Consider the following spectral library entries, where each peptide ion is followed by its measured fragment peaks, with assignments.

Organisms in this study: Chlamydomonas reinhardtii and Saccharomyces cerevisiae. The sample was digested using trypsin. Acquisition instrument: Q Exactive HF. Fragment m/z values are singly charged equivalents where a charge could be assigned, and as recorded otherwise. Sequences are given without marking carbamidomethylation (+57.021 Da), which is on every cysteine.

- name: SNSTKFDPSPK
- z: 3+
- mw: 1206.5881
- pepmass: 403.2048
Peak m/z,Height,ion
129.102,1000,y1-H2O
288.179,904,
428.250,809,y4
102.092,778,
244.166,663,y2
86.097,582,
84.081,554,imm. K-NH3
175.119,452,
120.081,399,imm. F
740.402,395,
212.041,348,
147.113,342,y1
203.111,340,
272.187,314,
202.108,309,
154.159,303,
185.179,271,
410.238,261,y4-H2O
103.039,244,
319.172,238,
189.087,236,
690.347,236,y6
129.066,218,
130.086,209,y1-NH3
302.196,205,
560.314,200,
228.036,192,
157.061,192,
143.118,185,
562.294,184,
202.083,173,b2
447.233,170,
170.154,165,
115.050,159,
329.188,159,
173.128,157,
129.055,157,
136.076,153,
128.082,150,
579.279,147,
131.082,146,
226.155,146,y2-H2O
210.027,145,
123.117,145,
385.144,143,
341.182,138,
311.113,137,
318.191,137,
187.145,134,
185.056,133,b2-NH3
223.964,131,
391.196,128,int(KFD)
124.112,124,
101.071,121,
116.071,120,
159.077,118,
178.054,115,
331.199,115,y3
108.012,111,
707.313,109,
126.128,109,
270.170,106,
118.086,104,
430.206,103,b8-H2O(2+)
Probability: 99%

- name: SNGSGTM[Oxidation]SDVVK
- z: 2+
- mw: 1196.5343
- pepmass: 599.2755
Peak m/z,Height,ion
202.082,1000,b2
852.414,699,y8
147.112,699,y1
129.103,698,y1-H2O
996.464,491,y10
175.119,365,
84.081,357,imm. K-NH3
185.056,345,b2-NH3
301.116,333,
788.417,328,y8-CH4SO
423.157,309,
157.061,306,
246.182,299,y2
547.310,278,y5
283.104,265,
245.078,259,
130.086,257,y1-NH3
86.097,236,
694.345,236,y6
210.026,228,
932.464,228,y10-CH4SO
259.104,221,b3
115.050,193,
136.076,187,
939.457,186,
352.116,177,
178.053,163,
110.072,161,
241.093,155,b3-H2O
130.097,149,
102.055,147,
341.182,145,
112.087,142,
242.078,138,b3-NH3
174.088,130,a2
418.208,125,
223.737,121,
223.710,121,
128.082,119,
328.125,118,b4-H2O
345.250,118,y3
795.385,104,
244.166,101,
329.112,93,b4-NH3
129.066,90,
320.123,89,
876.451,84,y9-CH4SO iso1
134.994,84,
540.750,83,
103.039,81,
875.447,80,y9-CH4SO
233.131,78,
311.097,77,
105.066,74,
606.293,71,
381.108,70,
621.564,66,
596.417,66,
214.082,65,
167.045,64,
201.124,62,
158.093,61,
409.100,60,
114.830,59,
Probability: 99%